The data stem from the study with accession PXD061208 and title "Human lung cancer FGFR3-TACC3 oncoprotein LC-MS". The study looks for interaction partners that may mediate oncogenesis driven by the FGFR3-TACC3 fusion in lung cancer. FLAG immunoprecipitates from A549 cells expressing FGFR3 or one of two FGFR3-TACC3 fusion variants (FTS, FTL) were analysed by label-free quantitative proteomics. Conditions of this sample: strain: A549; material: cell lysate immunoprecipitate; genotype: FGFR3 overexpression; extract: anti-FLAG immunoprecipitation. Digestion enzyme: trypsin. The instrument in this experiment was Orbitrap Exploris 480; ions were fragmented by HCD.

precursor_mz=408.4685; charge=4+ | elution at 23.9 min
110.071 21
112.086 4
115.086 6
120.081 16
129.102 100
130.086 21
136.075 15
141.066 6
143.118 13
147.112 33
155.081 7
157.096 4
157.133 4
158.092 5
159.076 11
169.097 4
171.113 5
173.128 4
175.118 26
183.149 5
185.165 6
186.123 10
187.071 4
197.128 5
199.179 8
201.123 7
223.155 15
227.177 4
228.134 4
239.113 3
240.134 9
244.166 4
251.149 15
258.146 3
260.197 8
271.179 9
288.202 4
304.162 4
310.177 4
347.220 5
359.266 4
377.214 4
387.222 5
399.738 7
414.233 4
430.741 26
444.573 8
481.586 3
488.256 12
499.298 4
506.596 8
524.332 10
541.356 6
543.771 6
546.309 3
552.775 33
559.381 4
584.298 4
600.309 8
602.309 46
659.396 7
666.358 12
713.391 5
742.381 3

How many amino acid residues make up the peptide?
It has 14 residues.

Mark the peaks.
- 112.086: Imm-R-17
- 143.118: a(2)
- 158.092: y(1)-17
- 171.113: b(2)
- 175.118: y(1)
- 271.179: y(4)^2
- 387.222: y(6)^2
- 414.233: int GEKV
- 430.741: y(7)^2
- 444.573: y(11)^3
- 488.256: y(8)^2
- 506.596: y(13)^3
- 524.332: y(4)-17
- 541.356: y(4)
- 543.771: y(9)-18^2
- 552.775: y(9)^2
- 602.309: y(10)^2
- 666.358: y(11)^2

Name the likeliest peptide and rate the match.
LGEKVEDSTMPIRR
Conf.: 0.99

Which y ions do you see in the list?
y1, y4, y6, y7, y8, y9, y10, y11 and y13.

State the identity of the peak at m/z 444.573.
The annotation at m/z 444.573 is y(11)^3, which stands for the last 11 residues (KVEDSTMPIRR), charge 3+.

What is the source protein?
Heterochromatin protein 1-binding protein 3 (HP1BP3, Q5SSJ5), residues 30 to 43.